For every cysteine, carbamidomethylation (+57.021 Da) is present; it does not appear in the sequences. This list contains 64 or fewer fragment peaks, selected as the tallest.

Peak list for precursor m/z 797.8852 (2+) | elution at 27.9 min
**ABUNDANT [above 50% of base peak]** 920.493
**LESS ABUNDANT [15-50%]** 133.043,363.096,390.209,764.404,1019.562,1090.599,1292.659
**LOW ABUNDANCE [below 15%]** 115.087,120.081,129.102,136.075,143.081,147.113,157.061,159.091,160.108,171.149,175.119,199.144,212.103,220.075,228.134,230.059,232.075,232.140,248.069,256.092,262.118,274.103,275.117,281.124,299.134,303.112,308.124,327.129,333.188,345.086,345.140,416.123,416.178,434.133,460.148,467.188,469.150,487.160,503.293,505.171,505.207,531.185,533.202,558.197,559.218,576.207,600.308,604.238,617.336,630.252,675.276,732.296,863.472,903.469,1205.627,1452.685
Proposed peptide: AACSDAVGVFNIGTGR (99%)
Molecular formula: C66H107N21O23S; Precursor error: -0.7 ppm; Explained intensity: 86%; Cleavages seen: 14 of 15; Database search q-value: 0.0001; Source protein: Nucleoside-diphosphate-sugar epimerase (COPRO5265_1333, B5YA37); Neutral mass: 1593.756 Da
Assigned peaks: 175.119 y(1) +R; 232.140 y(2) +G; 333.188 y(3) +T; 390.209 y(4) +G; 503.293 y(5) +I; 617.336 y(6) +N; 764.404 y(7) +F; 863.472 y(8) +V; 920.493 y(9) +G; 1019.562 y(10) +V; 1090.599 y(11) +A; 1205.627 y(12) +D; 1292.659 y(13) +S; 1452.685 y(14) +C; 143.081 b(2) +AA; 303.112 b(3) +C; 505.171 b(5) +SD; 576.207 b(6) +A; 675.276 b(7) +V; 732.296 b(8) +G; 600.308 y(6)-NH3; 903.469 y(9)-NH3; 487.160 b(5)-H2O; 558.197 b(6)-H2O; 115.087 a(2); 275.117 a(3); 220.075 int(CS-CO); 228.134 int(NI); 230.059 int(CS-H2O); 232.075 int(AC); 248.069 int(CS); 256.092 int(SDA-H2O); 262.118 int(FN); 274.103 int(SDA); 345.086 int(CSD-H2O); 363.096 int(CSD); 434.133 int(ACSD); 120.081 Imm-F; 133.043 Imm-C(cam)

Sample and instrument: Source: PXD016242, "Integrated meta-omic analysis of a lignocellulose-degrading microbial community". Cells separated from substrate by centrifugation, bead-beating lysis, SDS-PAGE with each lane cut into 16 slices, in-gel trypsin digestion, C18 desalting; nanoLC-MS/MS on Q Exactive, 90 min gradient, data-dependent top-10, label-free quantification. Sample details: organism: SEM1b microbial consortium (Ruminiclostridium thermocellum, Coprothermobacter proteolyticus, Methanothermobacter thermautotrophicus and others); material: cells from culture; medium: spruce cellulose medium; time: 13 h. The proteins had been digested by trypsin. Fragmentation was carried out by HCD, with Q Exactive as the instrument.